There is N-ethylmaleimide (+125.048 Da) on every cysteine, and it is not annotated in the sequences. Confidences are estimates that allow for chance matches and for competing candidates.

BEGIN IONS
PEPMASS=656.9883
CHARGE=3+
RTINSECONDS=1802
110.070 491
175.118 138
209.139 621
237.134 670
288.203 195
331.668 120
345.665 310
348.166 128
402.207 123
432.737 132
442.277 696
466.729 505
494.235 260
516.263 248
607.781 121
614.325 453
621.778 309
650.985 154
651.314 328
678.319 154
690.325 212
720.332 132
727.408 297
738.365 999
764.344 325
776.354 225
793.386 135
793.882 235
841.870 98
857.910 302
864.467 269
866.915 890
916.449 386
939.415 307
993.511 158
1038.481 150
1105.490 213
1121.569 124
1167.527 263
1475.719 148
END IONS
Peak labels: 175.118: y1, 288.203: y2, 442.277: y4, 614.325: y6, 727.408: y7, 864.467: y8, 432.737: y8^2, 993.511: y9, 1121.569: y10, 1475.719: y13, 738.365: y13^2, 866.915: y15^2, 916.449: y16^2, 237.134: b2, 494.235: b4, 720.332: b6, 1105.490: b9, 621.778: b10^2, 678.319: b11^2, 764.344: b13^2, 793.386: y14-H2O^2, 793.882: y14-NH3^2, 857.910: y15-H2O^2, 348.166: b3-H2O, 209.139: a2, 650.985: precursor-H2O^3, 651.314: precursor-NH3^3, 110.070: imm H
Possible peptides: {"HVEQPEQQEHLGDGPIR": "confident"}
Modified residues: none; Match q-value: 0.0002; Measured neutral mass: 1967.943 Da
Probably co-isolated: RHMQHIEVYGSDNDLR, charge 3, m/z 657.31; its peaks: 690.325: b5, 776.354: y7, 939.415: y8, 1038.481: y9, 1167.527: y10

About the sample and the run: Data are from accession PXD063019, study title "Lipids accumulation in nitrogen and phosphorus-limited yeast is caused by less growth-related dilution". The study's record names Yarrowia lipolytica and Rhodotorula toruloides. Recorded for this sample: strain: IFO0880; material: cells; method: label-free data-dependent acquisition, Orbitrap Fusion Lumos. Proteolytic enzyme: trypsin. MS2 fragmentation method: HCD.